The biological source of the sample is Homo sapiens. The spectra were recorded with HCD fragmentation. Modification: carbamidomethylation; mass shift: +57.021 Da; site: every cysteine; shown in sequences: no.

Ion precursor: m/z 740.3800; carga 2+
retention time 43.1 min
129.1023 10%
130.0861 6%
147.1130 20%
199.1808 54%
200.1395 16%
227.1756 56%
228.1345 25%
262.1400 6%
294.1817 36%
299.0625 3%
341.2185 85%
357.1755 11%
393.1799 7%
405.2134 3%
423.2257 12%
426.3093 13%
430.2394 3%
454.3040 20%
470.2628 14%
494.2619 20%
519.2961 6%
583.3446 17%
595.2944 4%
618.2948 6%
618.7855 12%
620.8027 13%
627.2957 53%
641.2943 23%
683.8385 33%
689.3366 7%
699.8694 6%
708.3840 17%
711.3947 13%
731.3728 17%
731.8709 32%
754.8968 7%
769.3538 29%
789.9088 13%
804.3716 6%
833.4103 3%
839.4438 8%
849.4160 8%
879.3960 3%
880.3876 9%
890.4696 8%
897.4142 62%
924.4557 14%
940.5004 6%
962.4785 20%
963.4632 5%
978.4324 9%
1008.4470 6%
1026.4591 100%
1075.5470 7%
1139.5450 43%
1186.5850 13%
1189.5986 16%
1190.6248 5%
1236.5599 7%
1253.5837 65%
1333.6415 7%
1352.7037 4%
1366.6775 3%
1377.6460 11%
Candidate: ILNLEQQM(+15.99)AEFK (0.99)
Theoretical neutral mass: 1478.7439 Da
Matched intensity: 83%
Cleavages seen: 11 of 11
Taxon: Homo sapiens
Precursor neutral mass: 1478.745 Da
Identified fragments: y1 147.1130 | y2 294.1817 | y3 423.2257 | y4 494.2619 | y5 641.2943 | y6 769.3538 | y7 897.4142 | y8 1026.4591 | y9 1139.5450 | y10 1253.5837 | y10++ 627.2957 | y11 1366.6775 | y11++ 683.8385 | b2 227.1756 | b3 341.2185 | b4 454.3040 | b5 583.3446 | b10 1186.5850 | b11 1333.6415 | y1-H2O 129.1023 | y1-NH3 130.0861 | y3-H2O 405.2134 | y7-CH4SO 833.4103 | y7-H2O 879.3960 | y7-NH3 880.3876 | y8-H2O 1008.4470 | y9-CH4SO 1075.5470 | y10-NH3 1236.5599 | y10-CH4SO++ 595.2944 | y10-H2O++ 618.2948 | y10-NH3++ 618.7855 | a2 199.1808 | a4 426.3093 | prec-CH4SO++ 708.3840 | prec-H2O++ 731.3728 | prec-NH3++ 731.8709 | LN-CO internal 200.1395 | LN internal 228.1345 | NLE internal 357.1755 | LNLE internal 470.2628